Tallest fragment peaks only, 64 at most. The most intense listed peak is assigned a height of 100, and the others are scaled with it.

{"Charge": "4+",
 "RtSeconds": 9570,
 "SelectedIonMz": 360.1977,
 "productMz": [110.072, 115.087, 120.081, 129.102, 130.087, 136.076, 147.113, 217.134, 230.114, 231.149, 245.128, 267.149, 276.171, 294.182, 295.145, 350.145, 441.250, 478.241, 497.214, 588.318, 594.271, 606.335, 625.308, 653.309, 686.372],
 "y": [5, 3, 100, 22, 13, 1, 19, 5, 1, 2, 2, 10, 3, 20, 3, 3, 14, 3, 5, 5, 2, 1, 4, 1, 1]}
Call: KKPDHFPFFFK
Confidence in the match: very high
Other contenders: none
PTMs: none; Monoisotopic mass: 1436.7605 Da; Matched intensity: 95%; Backbone bonds with an ion: 6 of 10; From protein: RNA helicase aquarius (AQR, O60306); Protein positions: 114-124; Order taken from the database: P3-H5, F6-P7
Fragment annotation: 120.081 (immonium F); 129.102 (b2++); 294.182 (y2+); 147.113 (y1+); 441.250 (y3+); 130.087 (y1-NH3+); 267.149 (int(FF-CO)); 217.134 (int(FP-CO)); 110.072 (immonium H); 497.214 (int(PDHF)); 588.318 (y4+); 276.171 (y2-H2O+); 350.145 (int(PDH)); 478.241 (int(KPDH)); 295.145 (int(FF)); 245.128 (int(FP)); 594.271 (int(PDHFP)); 606.335 (b5+)

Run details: The sample was obtained from Homo sapiens. Recorded for this sample: strain: HEK293T; material: cells; method: Q Exactive, data-dependent MS/MS. enzyme=trypsin. For these spectra the fragmentation method was HCD.